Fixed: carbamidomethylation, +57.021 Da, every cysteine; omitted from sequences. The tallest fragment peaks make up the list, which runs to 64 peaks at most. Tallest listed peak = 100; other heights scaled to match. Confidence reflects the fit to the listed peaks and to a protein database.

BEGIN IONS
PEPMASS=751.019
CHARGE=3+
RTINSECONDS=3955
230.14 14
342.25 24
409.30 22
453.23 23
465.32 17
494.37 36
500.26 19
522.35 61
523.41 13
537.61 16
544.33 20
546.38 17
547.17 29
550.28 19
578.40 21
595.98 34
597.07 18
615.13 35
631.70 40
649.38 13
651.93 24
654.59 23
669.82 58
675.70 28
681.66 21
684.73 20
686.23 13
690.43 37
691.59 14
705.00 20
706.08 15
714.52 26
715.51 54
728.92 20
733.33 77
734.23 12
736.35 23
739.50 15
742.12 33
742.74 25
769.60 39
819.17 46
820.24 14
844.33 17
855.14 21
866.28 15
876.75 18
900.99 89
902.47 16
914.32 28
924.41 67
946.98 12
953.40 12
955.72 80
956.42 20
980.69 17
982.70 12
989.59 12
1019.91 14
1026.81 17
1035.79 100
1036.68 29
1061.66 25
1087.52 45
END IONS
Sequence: AGKPTHVN[+0.9840]VSVVM[+15.9949]AEVDGTCY
How sure: 0.85
Other possibilities: other 0.15
Calculated monoisotopic mass: 2250.0297 Da
Bonds covered: 9 of 20
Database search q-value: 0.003
Protein match: Isoform 1 of Immunoglobulin heavy constant alpha 1 (IGHA1, P01876-1)
Organism: Homo sapiens
Neutral mass: 2250.035 Da
Peak assignments: y2 at 342.25, y4 at 500.26, b11-H2O²⁺ at 537.61, b11²⁺ at 546.38, b12²⁺ at 595.98, y5 at 615.13, b13²⁺ at 669.82, b14²⁺ at 705.00, y6 at 714.52, b15²⁺ at 769.60, b16²⁺ at 819.17, b17²⁺ at 876.75, y8 at 914.32, b19²⁺ at 955.72, b20-H2O²⁺ at 1026.81, b20²⁺ at 1035.79, y9 at 1061.66

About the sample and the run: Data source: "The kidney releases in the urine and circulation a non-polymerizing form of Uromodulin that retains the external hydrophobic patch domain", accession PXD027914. The material is from Homo sapiens. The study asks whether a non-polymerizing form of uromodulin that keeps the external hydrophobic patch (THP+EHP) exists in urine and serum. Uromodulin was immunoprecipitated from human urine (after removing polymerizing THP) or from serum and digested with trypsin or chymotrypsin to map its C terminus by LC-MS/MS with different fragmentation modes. The sample: method: Orbitrap Fusion Lumos, chymotrypsin digest, CID. Digestion of the proteins employed chymotrypsin. Fragmentation type: CID. Low-resolution MS/MS; allow 0.5 m/z on fragment masses.